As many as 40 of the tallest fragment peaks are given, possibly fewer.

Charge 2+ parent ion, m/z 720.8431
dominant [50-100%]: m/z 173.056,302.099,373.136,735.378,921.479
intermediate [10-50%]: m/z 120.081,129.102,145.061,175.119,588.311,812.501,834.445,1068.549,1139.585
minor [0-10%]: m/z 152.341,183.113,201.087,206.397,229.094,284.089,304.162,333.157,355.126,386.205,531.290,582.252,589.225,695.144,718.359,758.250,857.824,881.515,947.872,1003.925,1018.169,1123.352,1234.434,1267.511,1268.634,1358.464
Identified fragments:
y1 +R	175.119
y2 +E	304.162
y4 +QV	531.290
y5 +G	588.311
y6 +F	735.378
y7 +V	834.445
y8 +S	921.479
y9 +F	1068.549
y10 +A	1139.585
y11 +E	1268.634
b1 +[+43.0058]-E	173.056
b2 +E	302.099
b3 +A	373.136
y3-NH3	386.205
y6-NH3	718.359
b2-H2O	284.089
b3-H2O	355.126
b5-H2O	589.225
a1	145.061
internal EA	201.087
internal FGQ	333.157
F immonium	120.081
Potential peptides:
#1 [+43.0058]-EEAFSVFGQVER, 99%
Modifications: carbamylation on the N-terminus
Calculated mass: 1439.6681 Da
Source protein: Non-POU domain-containing octamer-binding protein (NONO, Q15233)
Residues: 165-176
Organism: Homo sapiens
Observed mass: 1439.672 Da
Order not fixed by the main ion series: Q9-V10

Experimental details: Biological source: Homo sapiens. Sample details: clinical group: histologically normal; time: adult; material: esophagus; extract: basic reversed-phase peptide fractionation; method: basic reversed-phase fractionation, LTQ Orbitrap Elite; fraction: 06. MS2 fragmentation method: HCD.